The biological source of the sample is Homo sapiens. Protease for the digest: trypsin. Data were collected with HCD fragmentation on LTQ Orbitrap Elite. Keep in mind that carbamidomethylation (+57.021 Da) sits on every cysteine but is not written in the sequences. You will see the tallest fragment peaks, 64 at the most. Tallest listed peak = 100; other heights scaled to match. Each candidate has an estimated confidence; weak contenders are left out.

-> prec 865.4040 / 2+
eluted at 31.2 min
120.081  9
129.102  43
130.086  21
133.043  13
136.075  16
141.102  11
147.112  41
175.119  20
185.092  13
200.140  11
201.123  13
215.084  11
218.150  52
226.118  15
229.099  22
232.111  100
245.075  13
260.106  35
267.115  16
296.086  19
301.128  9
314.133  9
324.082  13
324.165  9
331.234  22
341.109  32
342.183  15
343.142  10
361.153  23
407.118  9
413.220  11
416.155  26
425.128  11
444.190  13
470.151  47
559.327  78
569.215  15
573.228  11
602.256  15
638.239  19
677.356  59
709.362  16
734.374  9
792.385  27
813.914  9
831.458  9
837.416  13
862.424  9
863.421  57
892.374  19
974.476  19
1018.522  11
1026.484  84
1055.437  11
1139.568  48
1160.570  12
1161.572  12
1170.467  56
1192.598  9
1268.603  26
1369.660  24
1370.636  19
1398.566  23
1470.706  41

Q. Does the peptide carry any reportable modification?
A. No, there is none to report.

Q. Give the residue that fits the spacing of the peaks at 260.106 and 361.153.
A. Subtraction gives 101.047, which matches the residue mass of threonine (T) (101.048).

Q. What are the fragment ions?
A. 175.119 y1 | 677.356 y6 | 792.385 y7 | 863.421 y8 | 1026.484 y9 | 1139.568 y10 | 1268.603 y11 | 1369.660 y12 | 1470.706 y13 | 260.106 b2 | 361.153 b3 | 343.142 b3-H2O | 444.190 b4-H2O | 573.228 b5-H2O | 133.043 a1 | 232.111 a2 | 201.123 int VT | 136.075 Y immonium

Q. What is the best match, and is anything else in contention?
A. CVTTELYADSSQLSR
P(correct): 99%

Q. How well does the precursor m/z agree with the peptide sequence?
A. Using the theoretical m/z of 865.4067, one obtains an error of -3.1 ppm.

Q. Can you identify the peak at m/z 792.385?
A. The peak at m/z 792.385 belongs to y7, i.e. the last 7 residues (DSSQLSR), charge 1+.